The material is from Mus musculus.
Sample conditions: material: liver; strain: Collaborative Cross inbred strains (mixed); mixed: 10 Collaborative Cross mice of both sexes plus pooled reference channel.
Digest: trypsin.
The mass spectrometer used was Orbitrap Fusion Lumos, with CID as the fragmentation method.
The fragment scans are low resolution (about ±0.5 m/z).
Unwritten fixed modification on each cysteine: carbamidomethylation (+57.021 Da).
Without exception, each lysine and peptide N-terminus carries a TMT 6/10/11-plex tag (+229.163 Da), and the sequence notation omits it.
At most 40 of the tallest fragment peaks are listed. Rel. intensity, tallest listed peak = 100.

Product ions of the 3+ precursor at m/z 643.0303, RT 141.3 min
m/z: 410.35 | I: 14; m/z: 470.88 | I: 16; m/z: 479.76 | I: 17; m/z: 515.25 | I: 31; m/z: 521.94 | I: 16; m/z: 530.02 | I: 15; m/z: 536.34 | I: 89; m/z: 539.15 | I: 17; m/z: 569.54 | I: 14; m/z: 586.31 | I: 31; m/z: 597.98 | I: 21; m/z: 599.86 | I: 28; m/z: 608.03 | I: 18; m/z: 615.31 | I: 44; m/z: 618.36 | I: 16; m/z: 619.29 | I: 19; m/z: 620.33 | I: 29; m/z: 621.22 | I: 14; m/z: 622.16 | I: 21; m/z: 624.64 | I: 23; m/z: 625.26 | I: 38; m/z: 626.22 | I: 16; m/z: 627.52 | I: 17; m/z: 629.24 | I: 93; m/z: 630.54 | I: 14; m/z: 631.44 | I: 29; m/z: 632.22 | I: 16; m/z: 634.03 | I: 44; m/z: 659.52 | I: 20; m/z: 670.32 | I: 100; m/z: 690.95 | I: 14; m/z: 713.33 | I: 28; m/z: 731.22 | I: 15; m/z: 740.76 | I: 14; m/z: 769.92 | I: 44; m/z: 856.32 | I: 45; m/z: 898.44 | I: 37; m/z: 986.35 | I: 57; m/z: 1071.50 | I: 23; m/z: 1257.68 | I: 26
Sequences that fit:
- LAETVSQLWPALQEL (0.60)
Neutral mass: 1926.069 Da
Peak identities: b_7-H2O++ at 470.88; b_7++ at 479.76; a_3 at 515.25; b_8++ at 536.34; b_9-H2O++ at 620.33; b_9++ at 629.24; y_6 at 670.32; b_11++ at 713.33; b_12++ at 769.92; y_7 at 856.32; b_14++ at 898.44; b_8 at 1071.50; b_9 at 1257.68